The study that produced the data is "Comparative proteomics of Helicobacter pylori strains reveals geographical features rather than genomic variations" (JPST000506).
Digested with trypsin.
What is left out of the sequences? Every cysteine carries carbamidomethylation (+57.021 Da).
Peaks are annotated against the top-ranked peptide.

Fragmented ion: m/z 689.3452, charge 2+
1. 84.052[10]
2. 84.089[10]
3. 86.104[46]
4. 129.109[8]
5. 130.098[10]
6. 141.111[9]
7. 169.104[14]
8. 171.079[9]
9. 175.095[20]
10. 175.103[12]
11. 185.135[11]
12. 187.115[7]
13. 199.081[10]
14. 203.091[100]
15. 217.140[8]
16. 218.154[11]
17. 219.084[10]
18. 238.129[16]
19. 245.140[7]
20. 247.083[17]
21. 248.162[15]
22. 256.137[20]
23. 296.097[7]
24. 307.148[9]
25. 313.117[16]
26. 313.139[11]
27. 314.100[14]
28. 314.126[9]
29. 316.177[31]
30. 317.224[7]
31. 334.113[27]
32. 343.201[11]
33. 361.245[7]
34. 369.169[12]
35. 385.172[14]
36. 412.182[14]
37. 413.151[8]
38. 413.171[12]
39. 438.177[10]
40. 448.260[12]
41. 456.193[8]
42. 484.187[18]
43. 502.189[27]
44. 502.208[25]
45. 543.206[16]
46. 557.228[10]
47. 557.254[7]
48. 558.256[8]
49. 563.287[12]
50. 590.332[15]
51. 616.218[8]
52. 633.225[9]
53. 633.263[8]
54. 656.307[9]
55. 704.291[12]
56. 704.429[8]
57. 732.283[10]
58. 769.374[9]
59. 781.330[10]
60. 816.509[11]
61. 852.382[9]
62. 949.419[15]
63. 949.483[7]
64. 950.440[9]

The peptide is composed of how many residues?
The peptide has 13 residues.

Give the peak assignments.
218.154	y2+ +AK
317.224	y3+ +V
448.260	y4+ +M
563.287	y5+ +D
781.330	y7+ +SM
852.382	y8+ +A
949.419	y9+ +P
203.091	b2+ +MA
316.177	b3+ +I
175.095	a2+
334.113	int. SMD

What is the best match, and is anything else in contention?
MAIIPASMDMVAK (0.99)

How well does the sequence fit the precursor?
Using the theoretical m/z of 689.3506, one obtains an error of -7.8 ppm.

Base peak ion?
What appears at m/z 203.091 is b2+, namely the first 2 residues (MA), charge 1+.

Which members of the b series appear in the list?
b2 and b3.